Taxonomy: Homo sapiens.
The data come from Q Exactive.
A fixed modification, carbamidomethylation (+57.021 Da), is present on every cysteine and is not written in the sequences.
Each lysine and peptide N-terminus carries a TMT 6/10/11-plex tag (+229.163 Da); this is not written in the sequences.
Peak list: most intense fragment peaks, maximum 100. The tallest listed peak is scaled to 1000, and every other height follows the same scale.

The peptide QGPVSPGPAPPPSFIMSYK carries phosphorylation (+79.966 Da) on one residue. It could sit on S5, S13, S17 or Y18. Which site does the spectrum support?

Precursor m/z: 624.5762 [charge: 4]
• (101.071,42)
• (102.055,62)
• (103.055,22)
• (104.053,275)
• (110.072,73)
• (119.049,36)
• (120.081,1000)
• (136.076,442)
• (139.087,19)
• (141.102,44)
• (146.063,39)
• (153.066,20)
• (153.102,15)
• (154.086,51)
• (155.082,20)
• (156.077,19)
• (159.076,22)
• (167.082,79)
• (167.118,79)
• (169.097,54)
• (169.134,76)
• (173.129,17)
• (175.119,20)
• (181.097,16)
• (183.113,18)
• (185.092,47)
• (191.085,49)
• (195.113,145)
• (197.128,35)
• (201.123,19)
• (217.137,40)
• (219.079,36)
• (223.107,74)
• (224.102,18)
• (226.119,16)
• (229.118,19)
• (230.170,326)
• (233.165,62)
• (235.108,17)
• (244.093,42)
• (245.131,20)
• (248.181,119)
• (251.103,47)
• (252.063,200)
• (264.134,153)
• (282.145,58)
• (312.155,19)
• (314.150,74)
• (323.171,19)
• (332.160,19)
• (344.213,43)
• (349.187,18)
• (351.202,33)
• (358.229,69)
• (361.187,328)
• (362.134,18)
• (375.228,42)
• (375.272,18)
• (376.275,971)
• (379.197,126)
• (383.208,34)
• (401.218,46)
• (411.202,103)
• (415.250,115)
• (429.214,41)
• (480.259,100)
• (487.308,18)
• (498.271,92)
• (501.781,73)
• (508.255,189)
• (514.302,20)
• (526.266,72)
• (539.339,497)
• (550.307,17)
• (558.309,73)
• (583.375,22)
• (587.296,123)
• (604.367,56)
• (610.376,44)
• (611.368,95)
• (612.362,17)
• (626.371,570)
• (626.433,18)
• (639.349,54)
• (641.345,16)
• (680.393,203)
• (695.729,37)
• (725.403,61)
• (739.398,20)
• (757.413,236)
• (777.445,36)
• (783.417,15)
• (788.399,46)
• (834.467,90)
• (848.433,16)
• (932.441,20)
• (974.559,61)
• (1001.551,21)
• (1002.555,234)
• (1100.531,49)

Agreement with b7 at 932.441 and b9 at 1100.531 is found for S5 but not for S13. Compatible with y3 at 626.371, y4 at 757.413 and b9 at 1100.531: S5. Not compatible: S17. The ion evidence from y2 at 539.339, y3 at 626.371 and y4 at 757.413 matches a modified S5 and not a modification on Y18. It is on S5, making the peptide QGPVS[Phospho]PGPAPPPSFIMSYK.

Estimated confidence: 0.99
Annotation:
  101.071 Q immonium
  104.053 M immonium
  120.081 F immonium
  136.076 Y immonium
  141.102 int. PA-CO
  155.082 int. GP
  167.082 int. PS-H2O
  167.118 int. PP-CO
  169.097 int. PA
  169.134 int. PV-CO
  185.092 int. PS
  191.085 int. MS-CO
  195.113 int. PP
  197.128 int. PV
  217.137 int. IM-CO
  219.079 int. MS
  223.107 int. SY-CO
  226.119 int. GPA
  230.170 cleaved tag
  235.108 int. SF
  245.131 int. IM
  251.103 int. SY
  264.134 int. PPS-H2O
  282.145 int. PPS
  314.150 int. PSF-H2O
  323.171 int. PGPA
  332.160 int. PSF
  358.229 b1
  376.275 y1
  379.197 int. PPPS
  415.250 b2
  429.214 int. PPSF
  526.266 int. PPPSF
  539.339 y2
  583.375 a4
  611.368 b4
  612.362 b4 isotope
  626.371 y3
  639.349 int. PPPSFI
  641.345 y9-NH3++
  680.393 b5-H3PO4
  739.398 y4-H2O
  757.413 y4
  777.445 b6-H3PO4
  834.467 b7-H3PO4
  932.441 b7
  1002.555 b9-H3PO4
  1100.531 b9